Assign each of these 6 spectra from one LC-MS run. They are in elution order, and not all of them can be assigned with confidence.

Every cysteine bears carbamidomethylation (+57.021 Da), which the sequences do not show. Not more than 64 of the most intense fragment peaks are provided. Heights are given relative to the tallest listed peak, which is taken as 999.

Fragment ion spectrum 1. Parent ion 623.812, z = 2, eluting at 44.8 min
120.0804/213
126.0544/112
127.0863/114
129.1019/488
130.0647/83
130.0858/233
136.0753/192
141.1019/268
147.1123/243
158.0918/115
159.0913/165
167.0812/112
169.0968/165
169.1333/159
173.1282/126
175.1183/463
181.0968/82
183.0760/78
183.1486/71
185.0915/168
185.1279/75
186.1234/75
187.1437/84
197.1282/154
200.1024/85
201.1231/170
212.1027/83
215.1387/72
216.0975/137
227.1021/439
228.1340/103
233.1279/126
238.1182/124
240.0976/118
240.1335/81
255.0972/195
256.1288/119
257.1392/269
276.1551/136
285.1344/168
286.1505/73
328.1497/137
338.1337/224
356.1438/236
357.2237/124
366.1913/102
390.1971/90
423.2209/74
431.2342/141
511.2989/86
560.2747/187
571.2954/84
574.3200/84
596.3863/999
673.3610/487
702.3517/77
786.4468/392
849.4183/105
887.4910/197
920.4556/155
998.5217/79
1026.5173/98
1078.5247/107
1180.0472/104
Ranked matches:
  (+26)-AASAAFQENVGR | likely
Annotated peaks:
120.0804/213 = imm(F)
126.0544/112 = ?
127.0863/114 = ?
129.1019/488 = ?
130.0647/83 = ?
130.0858/233 = ?
136.0753/192 = ?
141.1019/268 = a2
147.1123/243 = ?
158.0918/115 = y1-NH3
159.0913/165 = ?
167.0812/112 = ?
169.0968/165 = b2
169.1333/159 = ?
173.1282/126 = ?
175.1183/463 = y1
181.0968/82 = ?
183.0760/78 = ?
183.1486/71 = ?
185.0915/168 = ?
185.1279/75 = ?
186.1234/75 = ?
187.1437/84 = ?
197.1282/154 = ?
200.1024/85 = ?
201.1231/170 = ?
212.1027/83 = ?
215.1387/72 = ?
216.0975/137 = ?
227.1021/439 = ?
228.1340/103 = a3
233.1279/126 = ?
238.1182/124 = b3-H2O
240.0976/118 = ?
240.1335/81 = ?
255.0972/195 = ?
256.1288/119 = b3
257.1392/269 = ?
276.1551/136 = ?
285.1344/168 = ?
286.1505/73 = ?
328.1497/137 = ?
338.1337/224 = ?
356.1438/236 = ?
357.2237/124 = ?
366.1913/102 = ?
390.1971/90 = ?
423.2209/74 = ?
431.2342/141 = ?
511.2989/86 = ?
560.2747/187 = ?
571.2954/84 = ?
574.3200/84 = ?
596.3863/999 = ?
673.3610/487 = ?
702.3517/77 = y6
786.4468/392 = ?
849.4183/105 = y7
887.4910/197 = ?
920.4556/155 = y8
998.5217/79 = ?
1026.5173/98 = ?
1078.5247/107 = y10
1180.0472/104 = ?

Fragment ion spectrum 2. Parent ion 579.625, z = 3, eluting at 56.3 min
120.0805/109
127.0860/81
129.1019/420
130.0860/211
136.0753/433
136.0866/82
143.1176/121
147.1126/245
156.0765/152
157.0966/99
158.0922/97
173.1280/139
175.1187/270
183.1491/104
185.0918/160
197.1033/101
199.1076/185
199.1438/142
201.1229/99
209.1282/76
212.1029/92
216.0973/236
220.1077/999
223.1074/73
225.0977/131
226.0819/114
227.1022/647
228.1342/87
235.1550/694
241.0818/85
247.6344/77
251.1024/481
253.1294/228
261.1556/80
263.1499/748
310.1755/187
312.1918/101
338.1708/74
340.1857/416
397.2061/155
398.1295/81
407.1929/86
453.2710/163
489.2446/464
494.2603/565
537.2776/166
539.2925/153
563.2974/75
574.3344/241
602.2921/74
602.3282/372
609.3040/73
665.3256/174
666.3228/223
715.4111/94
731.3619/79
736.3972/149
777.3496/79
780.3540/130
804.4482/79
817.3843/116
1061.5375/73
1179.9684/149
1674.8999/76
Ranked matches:
  (+26)-VHPEIINENGNPSYK | very likely
Species: Homo sapiens
Annotated peaks:
120.0805/109 = ?
127.0860/81 = ?
129.1019/420 = y1-H2O
130.0860/211 = y1-NH3
136.0753/433 = imm(Y)
136.0866/82 = ?
143.1176/121 = ?
147.1126/245 = y1
156.0765/152 = ?
157.0966/99 = ?
158.0922/97 = ?
173.1280/139 = ?
175.1187/270 = ?
183.1491/104 = ?
185.0918/160 = ?
197.1033/101 = ?
199.1076/185 = y3²⁺
199.1438/142 = ?
201.1229/99 = ?
209.1282/76 = ?
212.1029/92 = ?
216.0973/236 = ?
220.1077/999 = ?
223.1074/73 = ?
225.0977/131 = ?
226.0819/114 = ?
227.1022/647 = ?
228.1342/87 = ?
235.1550/694 = a2
241.0818/85 = ?
247.6344/77 = y4²⁺
251.1024/481 = ?
253.1294/228 = ?
261.1556/80 = ?
263.1499/748 = b2
310.1755/187 = y2
312.1918/101 = ?
338.1708/74 = ?
340.1857/416 = int PEI
397.2061/155 = y3
398.1295/81 = ?
407.1929/86 = ?
453.2710/163 = int PEII
489.2446/464 = b4
494.2603/565 = y4
537.2776/166 = ?
539.2925/153 = ?
563.2974/75 = ?
574.3344/241 = a5
602.2921/74 = ?
602.3282/372 = b5
609.3040/73 = ?
665.3256/174 = y6
666.3228/223 = ?
715.4111/94 = b6
731.3619/79 = ?
736.3972/149 = ?
777.3496/79 = ?
780.3540/130 = ?
804.4482/79 = ?
817.3843/116 = ?
1061.5375/73 = ?
1179.9684/149 = ?
1674.8999/76 = ?

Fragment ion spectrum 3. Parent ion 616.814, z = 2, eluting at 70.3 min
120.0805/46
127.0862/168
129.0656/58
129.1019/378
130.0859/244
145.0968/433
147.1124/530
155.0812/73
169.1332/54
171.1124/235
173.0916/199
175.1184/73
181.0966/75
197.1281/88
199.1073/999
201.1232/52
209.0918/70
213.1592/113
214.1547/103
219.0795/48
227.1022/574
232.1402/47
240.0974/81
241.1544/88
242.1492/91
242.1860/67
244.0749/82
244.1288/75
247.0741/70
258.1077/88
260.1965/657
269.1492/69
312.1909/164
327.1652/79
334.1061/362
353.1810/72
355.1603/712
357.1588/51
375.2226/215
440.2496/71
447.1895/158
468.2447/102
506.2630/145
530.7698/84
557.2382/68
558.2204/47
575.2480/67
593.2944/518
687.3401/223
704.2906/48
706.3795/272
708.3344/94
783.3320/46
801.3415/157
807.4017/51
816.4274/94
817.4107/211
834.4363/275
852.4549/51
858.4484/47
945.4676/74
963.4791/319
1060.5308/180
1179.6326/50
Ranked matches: unidentified

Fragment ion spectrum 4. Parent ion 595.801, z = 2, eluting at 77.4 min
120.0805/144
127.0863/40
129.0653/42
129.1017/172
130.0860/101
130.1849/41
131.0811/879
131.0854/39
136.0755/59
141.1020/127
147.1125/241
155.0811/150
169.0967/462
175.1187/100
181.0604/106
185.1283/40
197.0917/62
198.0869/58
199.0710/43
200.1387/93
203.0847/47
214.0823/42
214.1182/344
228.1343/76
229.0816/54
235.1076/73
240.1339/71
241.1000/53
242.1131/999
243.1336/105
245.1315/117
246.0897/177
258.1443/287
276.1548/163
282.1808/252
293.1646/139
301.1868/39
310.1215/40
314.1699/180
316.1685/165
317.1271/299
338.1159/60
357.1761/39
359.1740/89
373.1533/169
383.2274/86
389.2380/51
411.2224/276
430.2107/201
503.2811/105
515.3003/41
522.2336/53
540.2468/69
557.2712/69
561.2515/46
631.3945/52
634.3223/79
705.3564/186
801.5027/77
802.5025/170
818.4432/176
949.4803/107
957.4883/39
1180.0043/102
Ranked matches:
  (+26)-SQMLAMNIEK | very likely
Species: Homo sapiens
Annotated peaks:
120.0805/144 = ?
127.0863/40 = ?
129.0653/42 = ?
129.1017/172 = y1-H2O
130.0860/101 = y1-NH3
130.1849/41 = ?
131.0811/879 = ?
131.0854/39 = ?
136.0755/59 = ?
141.1020/127 = ?
147.1125/241 = y1
155.0811/150 = ?
169.0967/462 = ?
175.1187/100 = ?
181.0604/106 = ?
185.1283/40 = ?
197.0917/62 = ?
198.0869/58 = ?
199.0710/43 = ?
200.1387/93 = ?
203.0847/47 = ?
214.0823/42 = ?
214.1182/344 = a2
228.1343/76 = ?
229.0816/54 = ?
235.1076/73 = ?
240.1339/71 = ?
241.1000/53 = ?
242.1131/999 = b2
243.1336/105 = ?
245.1315/117 = ?
246.0897/177 = ?
258.1443/287 = y2-H2O
276.1548/163 = y2
282.1808/252 = ?
293.1646/139 = ?
301.1868/39 = ?
310.1215/40 = ?
314.1699/180 = ?
316.1685/165 = int MLA
317.1271/299 = int AMN
338.1159/60 = ?
357.1761/39 = int NIE
359.1740/89 = int MNI
373.1533/169 = b3
383.2274/86 = ?
389.2380/51 = y3
411.2224/276 = ?
430.2107/201 = int LAMN
503.2811/105 = y4
515.3003/41 = ?
522.2336/53 = ?
540.2468/69 = b5-NH3
557.2712/69 = b5
561.2515/46 = ?
631.3945/52 = ?
634.3223/79 = y5
705.3564/186 = y6
801.5027/77 = ?
802.5025/170 = ?
818.4432/176 = y7
949.4803/107 = y8
957.4883/39 = ?
1180.0043/102 = ?

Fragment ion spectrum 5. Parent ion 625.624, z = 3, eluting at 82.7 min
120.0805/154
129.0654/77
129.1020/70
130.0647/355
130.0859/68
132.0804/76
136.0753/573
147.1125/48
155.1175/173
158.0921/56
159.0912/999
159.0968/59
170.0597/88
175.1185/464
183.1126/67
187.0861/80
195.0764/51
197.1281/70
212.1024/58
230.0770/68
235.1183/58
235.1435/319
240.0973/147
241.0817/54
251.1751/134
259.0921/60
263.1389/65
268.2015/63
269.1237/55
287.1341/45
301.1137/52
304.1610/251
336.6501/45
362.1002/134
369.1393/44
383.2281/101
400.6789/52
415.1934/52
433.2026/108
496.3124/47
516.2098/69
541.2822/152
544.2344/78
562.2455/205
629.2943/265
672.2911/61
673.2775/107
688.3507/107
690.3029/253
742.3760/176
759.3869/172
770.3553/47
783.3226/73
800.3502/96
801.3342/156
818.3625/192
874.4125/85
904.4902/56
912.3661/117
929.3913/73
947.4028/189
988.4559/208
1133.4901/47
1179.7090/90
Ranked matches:
  (+26)-IKDMDLWEQQEEER | very likely
Species: Homo sapiens
Annotated peaks:
120.0805/154 = ?
129.0654/77 = ?
129.1020/70 = ?
130.0647/355 = ?
130.0859/68 = ?
132.0804/76 = ?
136.0753/573 = ?
147.1125/48 = ?
155.1175/173 = ?
158.0921/56 = y1-NH3
159.0912/999 = imm(W)
159.0968/59 = ?
170.0597/88 = ?
175.1185/464 = y1
183.1126/67 = b3-H2O²⁺
187.0861/80 = ?
195.0764/51 = ?
197.1281/70 = ?
212.1024/58 = ?
230.0770/68 = ?
235.1183/58 = ?
235.1435/319 = ?
240.0973/147 = ?
241.0817/54 = int EE-H2O
251.1751/134 = b2-NH3
259.0921/60 = int EE
263.1389/65 = ?
268.2015/63 = b2
269.1237/55 = ?
287.1341/45 = y2-NH3
301.1137/52 = ?
304.1610/251 = y2
336.6501/45 = y5-H2O²⁺
362.1002/134 = int DMD
369.1393/44 = ?
383.2281/101 = b3
400.6789/52 = y6-H2O²⁺
415.1934/52 = y3-H2O
433.2026/108 = y3
496.3124/47 = ?
516.2098/69 = ?
541.2822/152 = ?
544.2344/78 = y4-H2O
562.2455/205 = y4
629.2943/265 = b5
672.2911/61 = y5-H2O
673.2775/107 = y5-NH3
688.3507/107 = ?
690.3029/253 = y5
742.3760/176 = b6
759.3869/172 = ?
770.3553/47 = ?
783.3226/73 = ?
800.3502/96 = y6-H2O
801.3342/156 = y6-NH3
818.3625/192 = y6
874.4125/85 = ?
904.4902/56 = ?
912.3661/117 = ?
929.3913/73 = y7-H2O
947.4028/189 = y7
988.4559/208 = ?
1133.4901/47 = y8
1179.7090/90 = ?

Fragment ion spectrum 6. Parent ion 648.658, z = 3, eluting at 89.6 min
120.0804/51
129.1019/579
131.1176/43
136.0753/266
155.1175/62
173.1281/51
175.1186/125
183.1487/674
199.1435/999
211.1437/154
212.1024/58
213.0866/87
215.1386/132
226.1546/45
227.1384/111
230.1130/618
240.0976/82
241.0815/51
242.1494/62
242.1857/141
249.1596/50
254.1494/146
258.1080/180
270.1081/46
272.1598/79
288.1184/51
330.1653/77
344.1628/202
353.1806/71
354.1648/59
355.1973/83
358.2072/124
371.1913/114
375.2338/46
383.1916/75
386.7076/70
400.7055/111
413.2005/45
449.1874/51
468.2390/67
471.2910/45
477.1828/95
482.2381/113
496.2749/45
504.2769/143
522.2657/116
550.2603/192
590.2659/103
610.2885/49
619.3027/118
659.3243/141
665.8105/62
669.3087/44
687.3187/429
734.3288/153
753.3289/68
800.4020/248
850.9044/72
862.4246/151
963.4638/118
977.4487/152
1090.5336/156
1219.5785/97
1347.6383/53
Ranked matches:
  (+26)-SIQEIQELDKDDESLR | very likely
Species: Homo sapiens
Annotated peaks:
120.0804/51 = ?
129.1019/579 = ?
131.1176/43 = ?
136.0753/266 = ?
155.1175/62 = ?
173.1281/51 = ?
175.1186/125 = y1
183.1487/674 = ?
199.1435/999 = a2
211.1437/154 = ?
212.1024/58 = ?
213.0866/87 = ?
215.1386/132 = ?
226.1546/45 = ?
227.1384/111 = b2
230.1130/618 = ?
240.0976/82 = ?
241.0815/51 = ?
242.1494/62 = ?
242.1857/141 = ?
249.1596/50 = ?
254.1494/146 = ?
258.1080/180 = ?
270.1081/46 = ?
272.1598/79 = ?
288.1184/51 = ?
330.1653/77 = int ESL
344.1628/202 = ?
353.1806/71 = int IQE-H2O
354.1648/59 = ?
355.1973/83 = b3
358.2072/124 = y3-NH3
371.1913/114 = int IQE
375.2338/46 = y3
383.1916/75 = ?
386.7076/70 = ?
400.7055/111 = ?
413.2005/45 = ?
449.1874/51 = ?
468.2390/67 = ?
471.2910/45 = ?
477.1828/95 = ?
482.2381/113 = ?
496.2749/45 = ?
504.2769/143 = y4
522.2657/116 = ?
550.2603/192 = ?
590.2659/103 = ?
610.2885/49 = y10²⁺
619.3027/118 = y5
659.3243/141 = ?
665.8105/62 = y11-NH3²⁺
669.3087/44 = ?
687.3187/429 = ?
734.3288/153 = y6
753.3289/68 = ?
800.4020/248 = ?
850.9044/72 = y14-NH3²⁺
862.4246/151 = y7
963.4638/118 = ?
977.4487/152 = y8
1090.5336/156 = y9
1219.5785/97 = y10
1347.6383/53 = y11

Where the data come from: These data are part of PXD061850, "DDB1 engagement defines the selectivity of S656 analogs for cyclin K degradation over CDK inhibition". The biological material was derived from Homo sapiens. Sample conditions: strain: OCI-AML5; material: cells. Cleaved with trypsin. Instrument = Q Exactive HF; fragmentation = HCD.